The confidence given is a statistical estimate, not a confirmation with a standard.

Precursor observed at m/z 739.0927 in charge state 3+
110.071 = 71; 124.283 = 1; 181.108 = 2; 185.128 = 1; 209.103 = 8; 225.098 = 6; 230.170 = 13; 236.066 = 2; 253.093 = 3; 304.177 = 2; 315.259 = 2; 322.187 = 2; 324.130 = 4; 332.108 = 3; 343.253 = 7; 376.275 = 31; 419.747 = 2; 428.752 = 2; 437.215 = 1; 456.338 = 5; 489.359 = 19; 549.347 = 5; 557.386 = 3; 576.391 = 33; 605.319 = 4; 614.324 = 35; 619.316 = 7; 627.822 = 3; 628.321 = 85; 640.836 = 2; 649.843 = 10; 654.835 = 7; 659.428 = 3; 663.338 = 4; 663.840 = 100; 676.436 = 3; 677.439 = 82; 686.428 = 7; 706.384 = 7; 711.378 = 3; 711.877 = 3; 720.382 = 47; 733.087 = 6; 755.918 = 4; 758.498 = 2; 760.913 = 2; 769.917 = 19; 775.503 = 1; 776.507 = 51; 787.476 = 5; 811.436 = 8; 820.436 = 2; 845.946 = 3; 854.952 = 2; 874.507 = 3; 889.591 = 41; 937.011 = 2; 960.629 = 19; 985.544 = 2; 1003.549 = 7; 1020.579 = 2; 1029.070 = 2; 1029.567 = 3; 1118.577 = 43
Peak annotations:
imm(H) 110.071
int. HA-CO 181.108
int. AL 185.128
int. HA 209.103
int. DH-CO 225.098
intact tag 230.170
int. DH 253.093
a1 315.259
int. HAL 322.187
int. DHA 324.130
int. SED 332.108
b1 343.253
y1 376.275
int. DHAL 437.215
b2 456.338
y2 489.359
y8²⁺ 549.347
b3 557.386
y3 576.391
b9-H2O²⁺ 619.316
b9²⁺ 628.321
b10-H2O²⁺ 654.835
y4-H2O 659.428
b10²⁺ 663.840
y4 677.439
b4 686.428
y11-NH3²⁺ 706.384
b11-H2O²⁺ 711.378
b11-H2O²⁺ iso1 711.877
b11²⁺ 720.382
precursor-H2O³⁺ 733.087
y5-H2O 758.498
b12-H2O²⁺ 760.913
b12²⁺ 769.917
y5 776.507
b5 787.476
b13-H2O²⁺ 811.436
b13²⁺ 820.436
b14-H2O²⁺ 854.952
b6 874.507
y6 889.591
y15²⁺ 937.011
y7 960.629
b7-H2O 985.544
b7 1003.549
b8 1118.577
Potential peptides:
1. (+229.16)-LLTETSEDHALVTSLK(+229.16), probability 99%
Molecular formula: C92[13C]8H169N21[15N]2O32
Mass error: +2.2 ppm
Intensity explained: 90%
Cleavages seen: 15 of 15
Taxon: Oceanidesulfovibrio marinus
Residues the ladder does not order: none

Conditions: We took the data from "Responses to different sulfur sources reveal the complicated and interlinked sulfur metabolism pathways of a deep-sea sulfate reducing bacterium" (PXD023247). Sample organism: Oceanidesulfovibrio marinus. Sample conditions: run type: fraction series; strain: CS1; material: cells. Proteins were subjected to digestion with trypsin. Fragmentation was carried out by HCD, with Q Exactive Plus as the instrument.